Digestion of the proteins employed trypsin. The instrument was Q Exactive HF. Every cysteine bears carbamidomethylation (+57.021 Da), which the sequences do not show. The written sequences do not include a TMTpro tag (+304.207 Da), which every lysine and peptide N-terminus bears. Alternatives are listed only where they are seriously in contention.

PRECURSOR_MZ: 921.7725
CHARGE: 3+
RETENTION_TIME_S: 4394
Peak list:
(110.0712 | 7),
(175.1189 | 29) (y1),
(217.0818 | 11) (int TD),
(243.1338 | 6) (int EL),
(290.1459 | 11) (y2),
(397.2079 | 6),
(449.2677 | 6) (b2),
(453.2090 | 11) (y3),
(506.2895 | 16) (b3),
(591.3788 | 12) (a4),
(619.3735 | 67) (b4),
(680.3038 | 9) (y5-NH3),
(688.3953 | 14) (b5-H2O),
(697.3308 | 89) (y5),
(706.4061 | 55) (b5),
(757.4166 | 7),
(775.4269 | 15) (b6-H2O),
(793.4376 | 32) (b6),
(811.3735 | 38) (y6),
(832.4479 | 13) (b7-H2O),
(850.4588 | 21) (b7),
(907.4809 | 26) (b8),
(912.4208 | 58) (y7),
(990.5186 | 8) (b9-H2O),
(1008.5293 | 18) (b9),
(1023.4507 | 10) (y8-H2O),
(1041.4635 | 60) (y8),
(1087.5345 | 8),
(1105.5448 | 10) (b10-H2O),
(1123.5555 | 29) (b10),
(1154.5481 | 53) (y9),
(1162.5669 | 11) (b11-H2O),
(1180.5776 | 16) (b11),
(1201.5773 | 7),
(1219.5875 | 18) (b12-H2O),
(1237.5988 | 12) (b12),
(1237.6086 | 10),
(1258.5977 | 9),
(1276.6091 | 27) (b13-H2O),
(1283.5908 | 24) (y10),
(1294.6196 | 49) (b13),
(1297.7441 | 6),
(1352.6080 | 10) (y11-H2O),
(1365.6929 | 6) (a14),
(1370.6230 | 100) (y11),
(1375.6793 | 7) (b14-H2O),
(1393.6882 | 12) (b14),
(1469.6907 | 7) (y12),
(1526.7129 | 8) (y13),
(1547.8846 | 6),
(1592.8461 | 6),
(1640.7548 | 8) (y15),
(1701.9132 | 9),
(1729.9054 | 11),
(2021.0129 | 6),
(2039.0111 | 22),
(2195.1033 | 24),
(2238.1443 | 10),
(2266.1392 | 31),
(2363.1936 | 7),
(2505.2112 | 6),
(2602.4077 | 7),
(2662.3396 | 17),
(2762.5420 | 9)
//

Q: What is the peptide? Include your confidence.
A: {"GSGLSSGGTDGGGVSELETNPFYDR": 0.99}

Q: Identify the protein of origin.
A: ATP synthase mitochondrial F1 complex assembly factor 1 (Predicted), isoform CRA_a (Atpaf1, A6JZ48), residues 75 to 99.

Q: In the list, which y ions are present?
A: y1, y2, y3, y5, y6, y7, y8, y9, y10, y11, y12, y13 and y15.